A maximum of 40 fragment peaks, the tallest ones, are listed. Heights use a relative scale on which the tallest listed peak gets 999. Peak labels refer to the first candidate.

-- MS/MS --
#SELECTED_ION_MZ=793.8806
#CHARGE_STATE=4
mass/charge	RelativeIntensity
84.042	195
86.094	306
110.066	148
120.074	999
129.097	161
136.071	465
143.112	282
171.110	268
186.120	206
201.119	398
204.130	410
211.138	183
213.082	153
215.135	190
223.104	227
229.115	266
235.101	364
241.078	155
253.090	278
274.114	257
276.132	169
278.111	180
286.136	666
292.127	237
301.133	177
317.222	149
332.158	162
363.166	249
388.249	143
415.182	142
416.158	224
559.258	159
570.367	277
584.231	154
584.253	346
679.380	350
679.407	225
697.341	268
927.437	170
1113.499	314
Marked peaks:
m/z 204.130: y2 +GK
m/z 388.249: y4 +AI
m/z 171.110: b2 +VA
m/z 286.136: b3 +D
m/z 186.120: y2-18
m/z 84.042: imm(E-18)
m/z 86.094: imm(L/I)
m/z 136.071: imm(Y)
Leading candidate: VADLDPAYHDLTEADFQESYNVGSFAIGK (60%)
Precursor neutral mass: 3171.493 Da

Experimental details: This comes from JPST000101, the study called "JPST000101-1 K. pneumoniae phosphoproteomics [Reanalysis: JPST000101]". The analysed material came from Klebsiella pneumoniae. Digestion was done with trypsin. The experiment used TripleTOF 5600 as its mass spectrometer.